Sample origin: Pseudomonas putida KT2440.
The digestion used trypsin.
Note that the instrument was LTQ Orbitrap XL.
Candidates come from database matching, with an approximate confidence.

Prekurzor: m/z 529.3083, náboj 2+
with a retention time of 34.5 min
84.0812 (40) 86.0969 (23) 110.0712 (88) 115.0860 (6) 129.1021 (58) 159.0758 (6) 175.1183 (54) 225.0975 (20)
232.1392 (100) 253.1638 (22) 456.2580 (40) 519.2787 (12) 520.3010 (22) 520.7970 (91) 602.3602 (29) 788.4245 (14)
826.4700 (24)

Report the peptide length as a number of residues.
The peptide has 9 residues.

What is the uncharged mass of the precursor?
1056.602 Da, the result of (m/z minus 1.00728) times 2.

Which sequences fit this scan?
IRADLKEGR (98%)

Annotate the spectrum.
232.1392 [y2+] | 520.7970 [precursor-NH3++] | 175.1183 [y1+] | 456.2580 [b4+] | 84.0812 [imm K-NH3] | 602.3602 [y5+] | 826.4700 [b7+] | 86.0969 [imm L/I] | 520.3010 [precursor-H2O++] | 253.1638 [b2-NH3+] | 788.4245 [y7+]

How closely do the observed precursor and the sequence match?
Error in ppm: -1.8 (calculated m/z 529.3093).

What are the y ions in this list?
y1, y2, y5 and y7.

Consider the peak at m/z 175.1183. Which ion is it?
At m/z 175.1183: y1+, corresponding to the last residue (R), charge 1+.